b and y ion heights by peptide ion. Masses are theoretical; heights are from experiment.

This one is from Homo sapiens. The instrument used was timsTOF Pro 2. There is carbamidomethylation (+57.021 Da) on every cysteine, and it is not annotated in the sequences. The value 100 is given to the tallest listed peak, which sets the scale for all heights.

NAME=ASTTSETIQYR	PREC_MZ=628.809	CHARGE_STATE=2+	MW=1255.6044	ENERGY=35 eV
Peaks
{361.1718, 85} b4,
{579.3250, 57} y4,
{678.2941, 17} b7,
{680.3726, 100} y5,
{809.4152, 45} y6,
{896.4472, 35} y7,
{919.4367, 46} b9,
{997.4949, 45} y8,
{1082.5000, 62} b10,
{1098.5426, 38} y9,
{1185.5746, 72} y10
$$$$

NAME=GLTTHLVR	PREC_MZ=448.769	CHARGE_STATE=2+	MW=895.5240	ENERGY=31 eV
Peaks
{274.1874, 42} y2,
{387.2714, 66} y3,
{510.2671, 37} b5,
{524.3303, 58} y4,
{625.3780, 48} y5,
{722.4196, 13} b7,
{726.4257, 100} y6
$$$$

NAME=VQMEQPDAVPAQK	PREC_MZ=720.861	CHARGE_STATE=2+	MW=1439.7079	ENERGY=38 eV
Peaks
{228.1343, 59} b2,
{275.1714, 61} y2,
{359.1747, 50} b3,
{443.2613, 51} y4,
{488.2173, 32} b4,
{613.3668, 80} y6,
{616.2759, 37} b5,
{713.3287, 92} b6,
{728.3937, 13} y7,
{825.4465, 100} y8,
{899.3928, 46} b8,
{953.5051, 53} y9,
{998.4612, 87} b9,
{1082.5476, 33} y10,
{1213.5881, 17} y11
$$$$

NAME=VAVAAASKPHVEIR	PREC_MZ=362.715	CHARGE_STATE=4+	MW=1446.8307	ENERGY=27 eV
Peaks
{417.2456, 43} y3,
{516.3035, 37} b11²⁺,
{653.3729, 44} y5,
{750.4257, 100} y6,
{965.5527, 39} y8,
{1036.5898, 6} y9
$$$$

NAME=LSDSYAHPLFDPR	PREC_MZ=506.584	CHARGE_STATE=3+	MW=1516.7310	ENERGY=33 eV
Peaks
{272.1717, 100} y2,
{372.7056, 53} y6²⁺,
{387.1987, 75} y3,
{534.2671, 31} y4,
{566.2771, 49} b10²⁺,
{601.8013, 53} y10²⁺,
{647.3511, 30} y5,
{702.8307, 67} y12²⁺,
{744.4039, 36} y6,
{871.3945, 51} b8,
{881.4628, 33} y7,
{952.4999, 38} y8
$$$$

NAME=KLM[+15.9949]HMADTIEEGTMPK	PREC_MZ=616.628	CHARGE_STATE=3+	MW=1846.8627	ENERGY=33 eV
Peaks
{244.1656, 51} y2,
{364.6827, 50} b6²⁺,
{375.2061, 37} y3,
{422.1962, 67} b7²⁺,
{472.7201, 52} b8²⁺,
{476.2537, 62} y4,
{526.2806, 32} b4,
{529.2621, 45} b9²⁺,
{533.2752, 39} y5,
{593.7834, 46} b10²⁺,
{657.3211, 40} b5,
{658.3047, 45} b11²⁺,
{662.3178, 58} y6,
{728.3582, 14} b6,
{737.3392, 63} b13²⁺,
{791.3604, 42} y7,
{843.3851, 51} b7,
{904.4445, 37} y8,
{944.4329, 100} b8,
{1005.4921, 50} y9,
{1057.5168, 44} b9,
{1120.5190, 38} y10,
{1186.5594, 30} b10,
{1459.6556, 17} y13
$$$$

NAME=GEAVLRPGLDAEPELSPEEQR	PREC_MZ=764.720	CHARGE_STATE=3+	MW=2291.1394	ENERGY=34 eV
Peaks
{258.1085, 15} b3,
{303.1775, 12} y2,
{329.6614, 20} y5²⁺,
{357.1768, 6} b4,
{373.1774, 12} y6²⁺,
{432.2201, 16} y3,
{447.2638, 14} b9²⁺,
{470.2609, 11} b5,
{494.2407, 14} y8²⁺,
{504.7773, 13} b10²⁺,
{540.2958, 31} b11²⁺,
{542.7671, 100} y9²⁺,
{604.8171, 15} b12²⁺,
{607.2884, 10} y10²⁺,
{626.3621, 18} b6,
{653.3435, 11} b13²⁺,
{658.3155, 24} y5,
{700.3204, 14} y12²⁺,
{717.8648, 21} b14²⁺,
{745.3475, 39} y6,
{774.4069, 15} b15²⁺,
{780.4363, 11} b8,
{817.9229, 10} b16²⁺,
{833.8996, 18} y15²⁺,
{858.4316, 20} y7,
{893.5203, 22} b9,
{911.9501, 10} y16²⁺,
{968.4922, 13} y17²⁺,
{987.4742, 9} y8,
{1008.5472, 11} b10,
{1018.0264, 15} y18²⁺,
{1053.5449, 4} y19²⁺,
{1079.5844, 9} b11,
{1084.5270, 28} y9,
{1208.6270, 21} b12,
{1305.6797, 1} b13,
{1434.7223, 8} b14
$$$$

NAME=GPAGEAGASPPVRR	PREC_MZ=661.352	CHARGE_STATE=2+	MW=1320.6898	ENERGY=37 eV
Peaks
{412.1827, 58} b5,
{483.2198, 65} b6,
{624.3940, 57} y5,
{782.4631, 45} y7,
{839.4846, 32} y8,
{910.5217, 74} y9,
{1147.5854, 100} b13,
{1167.6229, 34} y12
$$$$

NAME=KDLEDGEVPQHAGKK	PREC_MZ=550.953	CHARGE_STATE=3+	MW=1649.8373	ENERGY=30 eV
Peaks
{383.2219, 16} y7²⁺,
{394.1771, 69} b7²⁺,
{403.2664, 38} y4,
{486.2558, 34} b4,
{540.3253, 54} y5,
{601.2828, 24} b5,
{658.3043, 49} b6,
{660.3149, 70} b12²⁺,
{668.3839, 50} y6,
{704.3650, 90} y13²⁺,
{761.8784, 86} y14²⁺,
{765.4366, 100} y7,
{787.3469, 99} b7,
{864.5050, 35} y8,
{886.4153, 49} b8,
{1050.5691, 46} y10,
{1165.5961, 46} y11
$$$$

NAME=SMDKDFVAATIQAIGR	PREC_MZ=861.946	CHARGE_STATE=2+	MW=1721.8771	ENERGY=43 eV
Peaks
{334.1067, 72} b3,
{416.2616, 59} y4,
{462.2017, 83} b4,
{544.3202, 54} y5,
{577.2286, 90} b5,
{657.4042, 25} y6,
{724.2971, 68} b6,
{758.4519, 76} y7,
{823.3655, 75} b7,
{829.4890, 100} y8,
{894.4026, 33} b8,
{900.5261, 51} y9,
{965.4397, 24} b9,
{999.5945, 50} y10,
{1146.6630, 37} y11,
{1179.5714, 17} b11,
{1261.6899, 50} y12,
{1491.7512, 47} b14,
{1504.8118, 26} y14
$$$$

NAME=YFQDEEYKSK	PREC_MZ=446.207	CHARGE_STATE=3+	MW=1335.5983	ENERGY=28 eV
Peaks
{234.1448, 35} y2,
{263.1552, 100} y4²⁺,
{311.1390, 45} b2,
{362.2398, 53} y3,
{439.1976, 32} b3,
{449.7113, 59} y7²⁺,
{513.7405, 54} y8²⁺,
{525.3031, 73} y4,
{587.2748, 31} y9²⁺,
{654.3457, 50} y5,
{683.2672, 14} b5,
{783.3883, 37} y6,
{898.4153, 38} y7,
{975.3730, 13} b7,
{1026.4739, 25} y8
$$$$

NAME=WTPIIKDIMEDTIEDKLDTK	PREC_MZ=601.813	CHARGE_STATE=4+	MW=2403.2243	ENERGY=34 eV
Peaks
{589.3010, 100} y10²⁺,
{604.3665, 35} y5,
{719.3425, 82} y12²⁺,
{719.3934, 84} y6,
{833.3980, 21} y14²⁺,
{848.4360, 44} y7,
{897.4455, 46} y15²⁺,
{953.9875, 46} y16²⁺,
{961.5201, 50} y8,
{967.5612, 35} b8,
{1177.5947, 9} y10
$$$$

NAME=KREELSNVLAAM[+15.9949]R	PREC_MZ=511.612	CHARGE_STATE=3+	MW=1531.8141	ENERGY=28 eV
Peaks
{289.1600, 36} y5²⁺,
{372.2060, 21} b6²⁺,
{393.1915, 24} y3,
{414.2459, 24} b3,
{429.2274, 31} b7²⁺,
{464.2286, 87} y4,
{478.7616, 100} b8²⁺,
{543.2885, 29} b4,
{570.8222, 36} b10²⁺,
{577.3126, 25} y5,
{656.3726, 19} b5,
{676.3810, 47} y6,
{743.4046, 33} b6,
{790.4240, 19} y7,
{857.4476, 59} b7,
{877.4560, 20} y8,
{956.5160, 20} b8,
{1069.6000, 15} b9
$$$$